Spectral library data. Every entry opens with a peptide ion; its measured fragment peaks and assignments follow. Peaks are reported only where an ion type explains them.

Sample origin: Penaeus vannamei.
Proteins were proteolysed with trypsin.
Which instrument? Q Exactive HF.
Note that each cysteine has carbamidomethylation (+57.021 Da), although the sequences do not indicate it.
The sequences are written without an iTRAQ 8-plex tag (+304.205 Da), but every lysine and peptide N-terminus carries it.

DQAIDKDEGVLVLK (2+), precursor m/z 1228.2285
305.210 <24> = intact tag
420.237 <77> = b1+
451.316 <100> = y1+
548.293 <23> = b2+
564.401 <53> = y2+
591.340 <9> = a3+
619.335 <39> = b3+
663.472 <20> = y3+
697.887 <14> = b7++
704.420 <6> = a4+
732.417 <22> = b4+
776.558 <19> = y4+
790.926 <8> = b9++
805.016 <7> = y9++
840.455 <24> = b10++
847.446 <56> = b5+
897.000 <26> = b11++
946.540 <24> = b12++
1003.080 <13> = b13++
1010.098 <9> = y13-NH3++
1018.614 <6> = y13++
1019.111 <9> = y13++ 13C
1061.703 <15> = y7+
1219.241 <10> = p-H2O++
1279.764 <7> = b6+
1394.773 <23> = b7+
1523.815 <6> = b8+
1609.018 <12> = y9+
1679.877 <11> = b10+
1792.992 <6> = b11+
1892.076 <9> = b12+
2005.154 <7> = b13+
Confidence: 99%

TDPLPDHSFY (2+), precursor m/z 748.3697
110.072 <100> = immonium H
136.076 <30> = immonium Y
326.171 <44> = int. DPL
350.147 <13> = int. PDH
503.270 <9> = b2-H2O+
521.282 <98> = b2+
540.781 <16> = b7++
553.237 <8> = y4+
575.293 <23> = b8-H2O++
584.307 <14> = b8++
703.429 <12> = a4+
731.421 <36> = b4+
765.319 <14> = y6+
943.500 <25> = b6+
Confidence: 95%

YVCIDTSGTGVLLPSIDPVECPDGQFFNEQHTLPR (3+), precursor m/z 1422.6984
157.097 <14> = int. GV
167.081 <13> = int. PS-H2O
169.133 <28> = int. PV-CO
175.119 <24> = y1+
185.092 <28> = int. PS
197.128 <27> = int. PV
255.144 <11> = y2-NH3+
270.180 <11> = int. GVL
272.171 <89> = y2+
280.165 <15> = int. LPS-H2O
298.175 <13> = int. LPS
312.155 <10> = int. DPV
326.170 <25> = int. IDP
385.255 <32> = y3+
398.166 <11> = int. PDGQ
413.202 <81> = int. PSID
440.274 <20> = a1+
441.197 <11> = int. DPVE
468.269 <100> = b1+
486.202 <17> = int. PVEC
486.302 <36> = y4+
567.338 <73> = b2+
623.362 <35> = y5+
727.368 <44> = b3+
751.421 <29> = y6+
840.451 <46> = b4+
843.406 <14> = y14++
880.467 <14> = y7+
955.479 <59> = b5+
994.506 <24> = y8+
1056.529 <25> = b6+
1086.003 <22> = y18++
1125.550 <11> = b7-H2O+
1141.575 <21> = y9+
1143.561 <21> = b7+
1200.574 <12> = b8+
1288.641 <21> = y10+
1301.625 <13> = b9+
1340.641 <10> = b10-H2O+
1358.649 <37> = b10+
1457.715 <37> = b11+
1473.723 <36> = y12+
1570.803 <27> = b12+
1683.893 <17> = b13+
1685.805 <34> = y14+
2171.000 <10> = y18+
Confidence: 99%

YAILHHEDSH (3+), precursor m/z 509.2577
110.072 <100> = immonium H
136.076 <21> = immonium Y
156.077 <35> = y1+
225.097 <9> = y2-H2O+
243.109 <16> = y2+
305.210 <35> = intact tag
312.621 <7> = y5++
468.272 <22> = b1+
469.167 <11> = y4-H2O+
487.178 <9> = y4+
539.310 <45> = b2+
624.236 <18> = y5+
624.395 <6> = a3+
642.334 <6> = b8++
652.396 <26> = b3+
765.484 <11> = b4+
Confidence: 99%